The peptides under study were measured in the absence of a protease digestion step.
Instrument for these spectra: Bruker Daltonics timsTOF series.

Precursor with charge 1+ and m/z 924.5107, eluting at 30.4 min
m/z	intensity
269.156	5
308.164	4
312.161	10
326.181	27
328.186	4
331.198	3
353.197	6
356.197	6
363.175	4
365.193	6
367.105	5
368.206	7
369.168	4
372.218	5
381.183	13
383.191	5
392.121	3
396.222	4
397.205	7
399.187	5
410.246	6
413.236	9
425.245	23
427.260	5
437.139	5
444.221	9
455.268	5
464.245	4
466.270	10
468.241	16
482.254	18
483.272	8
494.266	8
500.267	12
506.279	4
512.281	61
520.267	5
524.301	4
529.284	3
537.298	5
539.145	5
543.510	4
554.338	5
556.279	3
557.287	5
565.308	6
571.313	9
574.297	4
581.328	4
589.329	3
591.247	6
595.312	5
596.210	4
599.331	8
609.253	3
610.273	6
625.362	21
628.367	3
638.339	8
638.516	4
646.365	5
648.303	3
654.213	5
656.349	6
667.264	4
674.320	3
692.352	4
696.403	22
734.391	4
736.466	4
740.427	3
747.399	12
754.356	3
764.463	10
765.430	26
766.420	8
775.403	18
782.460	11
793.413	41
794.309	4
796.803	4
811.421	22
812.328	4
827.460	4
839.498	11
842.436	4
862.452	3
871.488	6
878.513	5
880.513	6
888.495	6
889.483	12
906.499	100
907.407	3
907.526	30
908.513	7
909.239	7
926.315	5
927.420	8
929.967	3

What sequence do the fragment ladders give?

Precursor at m/z 924.5107 and 1+, hence neutral mass 923.503 Da.

y series, reading in from the C-terminus, initial value water plus a proton (19.018):
y2 269.156: +250.138 = a gap that fits H + L/I (order open)
y3 326.181: +57.025 = G
y4 425.245: +99.064 = V
y5 512.281: +87.036 = S
y6 625.362: +113.081 = L/I
y7 696.403: +71.041 = A
From the last y ion to the intact peptide (MH+): 228.11 = a gap that fits D + L/I, or E + V, or M + P (order open)

b fragments, read from the N-terminus, starting with one proton (1.007):
b 413.236: +412.229 = a gap that this step does not resolve
b 500.267: +87.031 = S
b 599.331: +99.064 = V
b 656.349: +57.018 = G
b 793.413: +137.064 = H
Step from the final b ion to the whole peptide (MH+ - H2O): 113.09 = L/I

Combined: {228.11}ALSVGHL. These steps give only the mass of each gap. Any L could be I.

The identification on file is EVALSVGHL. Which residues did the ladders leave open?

EV accounts for the 228.11 gap (calc. 228.111).
The whole peptide comes to 923.508 Da, against 923.503 measured.

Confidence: confident, 99%
Peak assignments:
269.16 → y2+
326.18 → y3+
425.25 → y4+
512.28 → y5+
625.36 → y6+
696.40 → y7+
413.24 → b4+
500.27 → b5+
599.33 → b6+
656.35 → b7+
793.41 → b8+
308.16 → y3-H2O+
494.27 → y5-H2O+
482.25 → b5-H2O+
581.33 → b6-H2O+
638.34 → b7-H2O+
775.40 → b8-H2O+
628.37 → a7+
906.50 → precursor-H2O+
381.18 → internal SVGH